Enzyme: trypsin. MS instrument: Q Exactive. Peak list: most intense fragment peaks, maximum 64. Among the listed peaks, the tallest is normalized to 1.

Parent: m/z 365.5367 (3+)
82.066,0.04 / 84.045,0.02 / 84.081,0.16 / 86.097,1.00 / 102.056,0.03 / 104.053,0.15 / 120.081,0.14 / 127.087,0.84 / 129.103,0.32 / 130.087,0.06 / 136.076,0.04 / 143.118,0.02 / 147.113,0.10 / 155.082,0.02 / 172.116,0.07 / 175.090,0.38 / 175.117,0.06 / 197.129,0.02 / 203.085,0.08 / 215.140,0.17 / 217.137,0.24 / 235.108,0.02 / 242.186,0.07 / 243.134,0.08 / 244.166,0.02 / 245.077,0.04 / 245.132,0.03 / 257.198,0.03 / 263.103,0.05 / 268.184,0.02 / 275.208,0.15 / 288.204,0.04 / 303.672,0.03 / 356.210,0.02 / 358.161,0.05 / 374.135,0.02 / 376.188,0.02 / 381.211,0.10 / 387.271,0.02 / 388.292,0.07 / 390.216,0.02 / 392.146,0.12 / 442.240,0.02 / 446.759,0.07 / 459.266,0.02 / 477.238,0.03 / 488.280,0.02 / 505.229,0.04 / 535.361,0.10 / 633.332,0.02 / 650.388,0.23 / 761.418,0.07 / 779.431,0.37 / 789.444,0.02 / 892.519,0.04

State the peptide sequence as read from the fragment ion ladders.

Precursor (3+) at m/z 365.5367: neutral mass 1093.588 Da.

For the y series, read from the C-terminus and start from water plus a proton (19.018):
y1 147.113: +128.095 = K
y2 275.208: +128.095 = K
y3 388.292: +113.084 = L/I
y4 535.361: +147.069 = F
y5 650.388: +115.027 = D
y6 779.431: +129.043 = E
y7 892.519: +113.088 = L/I
Last y ion to whole peptide (MH+): 202.08 = a mass that would fit A + M, or D + S, or T + T

Together the steps give (202.08 Da)LEDFLKK, with each open stretch written as its mass. L = Leu or Ile.

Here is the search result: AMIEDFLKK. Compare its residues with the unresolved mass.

- AM: calculated 202.078, observed 202.08
The whole peptide comes to 1093.584 Da, against 1093.588 measured.

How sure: secure, 99%
Fragment ions: 147.113: y1, 275.208: y2, 388.292: y3, 535.361: y4, 268.184: y4++, 650.388: y5, 779.431: y6, 390.216: y6++, 892.519: y7, 446.759: y7++, 203.085: b2, 129.103: y1-H2O, 130.087: y1-NH3, 257.198: y2-H2O, 761.418: y6-H2O, 381.211: y6-H2O++, 175.090: a2, 215.140: int IE-CO, 217.137: int MI-CO, 235.108: int DF-CO, 242.186: int LK, 243.134: int IE, 245.077: int ED, 245.132: int MI, 263.103: int DF, 358.161: int IED, 374.135: int EDF-H2O, 376.188: int DFL, 392.146: int EDF, 505.229: int IEDF, 84.045: immonium E-H2O, 84.081: immonium K-NH3, 86.097: immonium L/I, 102.056: immonium E, 104.053: immonium M, 120.081: immonium F